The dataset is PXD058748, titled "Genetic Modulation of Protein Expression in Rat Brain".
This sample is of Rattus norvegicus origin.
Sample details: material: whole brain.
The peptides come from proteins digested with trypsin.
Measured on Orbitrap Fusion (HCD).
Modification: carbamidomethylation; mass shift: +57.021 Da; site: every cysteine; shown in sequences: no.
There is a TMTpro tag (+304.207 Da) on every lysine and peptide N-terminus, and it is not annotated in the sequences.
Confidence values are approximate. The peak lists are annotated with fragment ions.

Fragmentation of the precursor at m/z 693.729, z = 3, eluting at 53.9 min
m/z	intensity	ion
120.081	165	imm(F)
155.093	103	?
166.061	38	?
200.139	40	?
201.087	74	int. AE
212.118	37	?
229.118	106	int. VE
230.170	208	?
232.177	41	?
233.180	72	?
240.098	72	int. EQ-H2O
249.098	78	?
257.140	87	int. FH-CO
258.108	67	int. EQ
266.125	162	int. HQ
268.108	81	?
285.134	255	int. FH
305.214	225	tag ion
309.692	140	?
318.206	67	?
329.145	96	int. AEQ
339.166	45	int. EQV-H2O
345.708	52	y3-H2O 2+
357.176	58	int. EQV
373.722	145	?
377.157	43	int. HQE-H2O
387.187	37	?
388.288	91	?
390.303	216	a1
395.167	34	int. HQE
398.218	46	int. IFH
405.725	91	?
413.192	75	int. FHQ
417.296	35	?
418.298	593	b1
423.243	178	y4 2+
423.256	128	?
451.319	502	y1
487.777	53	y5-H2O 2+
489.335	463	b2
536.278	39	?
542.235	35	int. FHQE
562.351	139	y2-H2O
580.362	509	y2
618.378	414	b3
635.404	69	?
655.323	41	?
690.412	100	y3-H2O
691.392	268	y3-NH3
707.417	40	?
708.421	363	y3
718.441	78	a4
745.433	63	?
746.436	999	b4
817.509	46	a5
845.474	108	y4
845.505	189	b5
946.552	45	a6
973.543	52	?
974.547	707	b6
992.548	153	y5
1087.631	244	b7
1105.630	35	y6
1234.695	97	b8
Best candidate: IAEQVEIFHQEK
Posterior probability: 99%
Competing matches: none
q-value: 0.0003
Protein match: Catenin alpha-2 (Ctnna2, A0ABK0LFY4)
Neutral mass: 2078.165 Da